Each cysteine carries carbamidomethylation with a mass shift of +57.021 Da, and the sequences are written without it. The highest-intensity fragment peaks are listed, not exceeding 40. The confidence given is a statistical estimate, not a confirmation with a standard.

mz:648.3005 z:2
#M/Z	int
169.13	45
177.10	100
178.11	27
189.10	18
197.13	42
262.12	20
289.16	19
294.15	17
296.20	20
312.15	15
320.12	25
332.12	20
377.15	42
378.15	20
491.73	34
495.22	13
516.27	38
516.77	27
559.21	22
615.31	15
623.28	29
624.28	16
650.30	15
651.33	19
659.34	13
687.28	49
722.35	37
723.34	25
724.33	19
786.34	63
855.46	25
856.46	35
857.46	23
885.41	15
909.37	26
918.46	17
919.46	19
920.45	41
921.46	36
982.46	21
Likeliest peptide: unknown
Measured neutral mass: 1294.586 Da

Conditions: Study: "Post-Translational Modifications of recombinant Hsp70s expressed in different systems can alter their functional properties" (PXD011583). Conditions of this sample: extract: in-gel trypsin digest. Data acquired on Q Exactive. Fragment m/z values are accurate only to about 0.5.